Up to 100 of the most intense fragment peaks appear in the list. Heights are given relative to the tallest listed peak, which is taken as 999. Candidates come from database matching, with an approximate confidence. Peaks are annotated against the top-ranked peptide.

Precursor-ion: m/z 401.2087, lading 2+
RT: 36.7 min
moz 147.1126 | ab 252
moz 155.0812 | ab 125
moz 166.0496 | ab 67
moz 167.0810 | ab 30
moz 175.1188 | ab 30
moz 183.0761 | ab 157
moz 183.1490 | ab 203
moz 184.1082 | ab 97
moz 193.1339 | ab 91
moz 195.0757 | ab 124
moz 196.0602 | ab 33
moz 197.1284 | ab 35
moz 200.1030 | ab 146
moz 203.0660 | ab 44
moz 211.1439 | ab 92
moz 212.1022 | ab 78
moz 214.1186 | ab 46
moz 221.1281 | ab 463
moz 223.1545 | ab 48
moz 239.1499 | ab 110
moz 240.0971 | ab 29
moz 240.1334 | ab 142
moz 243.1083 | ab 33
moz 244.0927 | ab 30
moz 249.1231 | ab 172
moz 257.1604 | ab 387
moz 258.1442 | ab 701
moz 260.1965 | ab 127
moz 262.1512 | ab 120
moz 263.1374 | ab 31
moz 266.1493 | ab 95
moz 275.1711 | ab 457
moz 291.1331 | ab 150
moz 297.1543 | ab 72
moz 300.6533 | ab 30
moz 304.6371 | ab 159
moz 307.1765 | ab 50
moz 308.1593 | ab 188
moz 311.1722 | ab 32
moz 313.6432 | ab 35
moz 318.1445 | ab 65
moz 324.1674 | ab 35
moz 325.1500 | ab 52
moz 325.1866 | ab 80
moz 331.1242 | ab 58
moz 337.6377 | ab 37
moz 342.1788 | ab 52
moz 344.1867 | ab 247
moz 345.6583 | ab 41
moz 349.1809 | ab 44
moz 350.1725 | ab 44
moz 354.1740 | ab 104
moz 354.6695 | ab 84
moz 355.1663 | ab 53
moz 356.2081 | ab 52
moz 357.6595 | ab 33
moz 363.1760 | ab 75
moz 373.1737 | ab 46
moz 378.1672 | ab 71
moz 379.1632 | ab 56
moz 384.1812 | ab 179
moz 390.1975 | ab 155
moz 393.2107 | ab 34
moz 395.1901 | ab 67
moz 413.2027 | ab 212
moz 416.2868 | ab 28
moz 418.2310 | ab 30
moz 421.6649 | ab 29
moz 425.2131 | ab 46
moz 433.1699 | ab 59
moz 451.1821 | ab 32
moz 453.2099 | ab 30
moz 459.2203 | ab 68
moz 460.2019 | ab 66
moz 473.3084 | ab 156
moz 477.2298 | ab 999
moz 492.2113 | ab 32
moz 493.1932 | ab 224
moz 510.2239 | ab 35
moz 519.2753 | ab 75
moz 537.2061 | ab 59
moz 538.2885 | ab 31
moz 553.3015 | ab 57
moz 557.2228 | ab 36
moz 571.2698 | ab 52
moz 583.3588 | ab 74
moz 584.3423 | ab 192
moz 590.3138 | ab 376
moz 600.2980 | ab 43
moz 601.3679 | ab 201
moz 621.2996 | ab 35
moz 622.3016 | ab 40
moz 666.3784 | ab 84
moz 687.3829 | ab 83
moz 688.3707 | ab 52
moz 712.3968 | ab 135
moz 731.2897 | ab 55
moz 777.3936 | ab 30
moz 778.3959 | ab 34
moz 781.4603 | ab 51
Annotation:
147.1126	y1 +K
275.1711	y2 +Q
390.1975	y3 +D
477.2298	y4 +S
590.3138	y5 +L
344.1867	y6 2+ +P
212.1022	b2 +NP
325.1866	b3 +L
257.1604	y2-H2O
258.1442	y2-NH3
373.1737	y3-NH3
459.2203	y4-H2O
460.2019	y4-NH3
195.0757	b2-NH3
307.1765	b3-H2O
308.1593	b3-NH3
395.1901	b4-NH3
510.2239	b5-NH3
184.1082	a2
331.1242	int(SDQ)
413.2027	int(PLSD)
Top hit: NPLSDQK
Confidence in the match: very high
Modifications: none
Error: +0.0 ppm
Intensity explained: 43%
Bond coverage: 6 of 6
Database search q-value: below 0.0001
Measured neutral mass: 800.403 Da
Order taken from the database: none

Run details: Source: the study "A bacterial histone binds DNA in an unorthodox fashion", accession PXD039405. Conditions of this sample: organism: Bdellovibrio bacteriovorus; material: cells; extract: whole cell extract; method: Q Exactive, HCD, 120 min gradient. Digest: trypsin. Fragmentation used: HCD.